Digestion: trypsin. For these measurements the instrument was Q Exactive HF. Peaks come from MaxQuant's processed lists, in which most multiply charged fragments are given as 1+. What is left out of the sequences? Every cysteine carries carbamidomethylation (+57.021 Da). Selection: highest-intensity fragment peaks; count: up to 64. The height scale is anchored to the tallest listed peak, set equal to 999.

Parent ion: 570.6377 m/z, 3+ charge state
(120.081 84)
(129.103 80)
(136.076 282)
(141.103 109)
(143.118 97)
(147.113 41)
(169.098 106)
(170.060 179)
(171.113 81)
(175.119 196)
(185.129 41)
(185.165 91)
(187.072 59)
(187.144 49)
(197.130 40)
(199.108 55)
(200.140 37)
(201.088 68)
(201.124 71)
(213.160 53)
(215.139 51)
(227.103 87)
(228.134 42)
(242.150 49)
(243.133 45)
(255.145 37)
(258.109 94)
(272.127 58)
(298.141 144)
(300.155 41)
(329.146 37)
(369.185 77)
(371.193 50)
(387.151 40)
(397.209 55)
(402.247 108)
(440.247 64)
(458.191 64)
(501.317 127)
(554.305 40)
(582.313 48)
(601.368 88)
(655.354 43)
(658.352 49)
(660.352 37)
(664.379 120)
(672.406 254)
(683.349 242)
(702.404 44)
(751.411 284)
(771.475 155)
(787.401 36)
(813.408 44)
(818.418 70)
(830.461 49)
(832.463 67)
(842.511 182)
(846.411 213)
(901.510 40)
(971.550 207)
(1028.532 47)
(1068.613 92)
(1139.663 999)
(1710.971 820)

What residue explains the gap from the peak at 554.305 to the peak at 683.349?
The residue matching the gap of 129.044 is glutamate (E), residue mass 129.043.

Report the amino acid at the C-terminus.
R = arginine.

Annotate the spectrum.
y1 +R = 175.119 | y3 +LN = 402.247 | y4 +V = 501.317 | y5 +Y = 664.379 | y6 +S = 751.411 | b6 = 554.305 | b7 +E = 683.349 | b8 +Y = 846.411 | a7 = 655.354 | a8 = 818.418 | imm Y = 136.076

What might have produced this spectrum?
AGRPTAEYLSYVLNR
Match confidence: 99%

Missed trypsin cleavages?
No site was missed.

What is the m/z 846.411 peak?
The annotation at m/z 846.411 is b8, which stands for the first 8 residues (AGRPTAEY), charge 1+.

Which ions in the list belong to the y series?
y1, y3, y4, y5 and y6.

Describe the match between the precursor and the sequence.
The theoretical m/z is 570.6372, which gives an error of +0.9 ppm.